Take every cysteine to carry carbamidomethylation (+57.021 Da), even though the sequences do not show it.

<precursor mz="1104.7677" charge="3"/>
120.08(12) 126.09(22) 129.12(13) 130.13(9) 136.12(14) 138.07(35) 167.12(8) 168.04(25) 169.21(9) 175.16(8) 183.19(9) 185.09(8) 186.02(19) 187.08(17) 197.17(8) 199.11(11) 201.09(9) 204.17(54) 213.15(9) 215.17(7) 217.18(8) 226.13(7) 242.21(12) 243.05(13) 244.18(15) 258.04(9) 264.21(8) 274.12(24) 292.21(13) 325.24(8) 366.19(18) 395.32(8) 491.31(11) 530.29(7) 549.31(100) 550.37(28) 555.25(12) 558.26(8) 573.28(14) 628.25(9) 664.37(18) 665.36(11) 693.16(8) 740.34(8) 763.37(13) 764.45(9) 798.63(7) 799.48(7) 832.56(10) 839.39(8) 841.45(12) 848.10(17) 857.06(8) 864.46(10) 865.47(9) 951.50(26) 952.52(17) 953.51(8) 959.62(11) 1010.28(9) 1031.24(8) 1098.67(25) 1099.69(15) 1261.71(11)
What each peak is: -
Putative IDs: no confident match
Observed mass: 3311.281 Da

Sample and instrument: The sample is from Homo sapiens. Spectra from Orbitrap Fusion Lumos. Low-resolution MS/MS; allow 0.5 m/z on fragment masses.